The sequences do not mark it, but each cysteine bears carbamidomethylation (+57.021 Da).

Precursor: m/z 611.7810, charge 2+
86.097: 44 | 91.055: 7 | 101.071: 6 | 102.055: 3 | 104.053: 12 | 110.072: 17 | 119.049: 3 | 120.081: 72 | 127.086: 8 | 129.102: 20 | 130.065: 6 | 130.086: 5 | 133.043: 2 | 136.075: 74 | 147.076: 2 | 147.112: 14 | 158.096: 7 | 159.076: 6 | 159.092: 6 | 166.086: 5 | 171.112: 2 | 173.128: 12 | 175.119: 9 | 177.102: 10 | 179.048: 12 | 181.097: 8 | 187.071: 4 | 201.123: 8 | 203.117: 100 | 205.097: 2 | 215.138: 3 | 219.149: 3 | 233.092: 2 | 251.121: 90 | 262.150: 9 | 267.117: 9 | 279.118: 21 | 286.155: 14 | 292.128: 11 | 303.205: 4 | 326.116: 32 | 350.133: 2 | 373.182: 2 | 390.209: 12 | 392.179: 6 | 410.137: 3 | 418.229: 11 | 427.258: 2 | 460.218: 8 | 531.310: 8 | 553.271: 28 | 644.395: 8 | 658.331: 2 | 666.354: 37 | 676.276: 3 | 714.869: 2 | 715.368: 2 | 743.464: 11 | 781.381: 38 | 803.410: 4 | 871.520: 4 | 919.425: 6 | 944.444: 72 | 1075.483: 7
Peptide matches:
* FMYDLYQSR - 99%
Formula: C56H79N13O16S; Error: -1.1 ppm; Explained intensity: 58%; Bonds covered: 8 of 8; Taxon: Homo sapiens; Residues the ladder does not order: none
What each peak is: 86.097 = immonium L/I; 101.071 = immonium Q; 104.053 = immonium M; 120.081 = immonium F; 136.075 = immonium Y; 175.119 = y1; 251.121 = a2; 262.150 = y2; 279.118 = b2; 292.128 = int(YQ); 373.182 = y3-NH3; 390.209 = y3; 392.179 = int(YDL); 410.137 = int(MYD); 553.271 = y4; 666.354 = y5; 781.381 = y6; 944.444 = y7; 1075.483 = y8

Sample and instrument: The sample material stems from Homo sapiens. Experimental condition: strain: K562; treatment: none (nuclear proteome); extract: nuclear extract, FASP digest; method: label-free, SAX fractionation; fraction: SAX pH 5. The spectra were recorded with HCD fragmentation.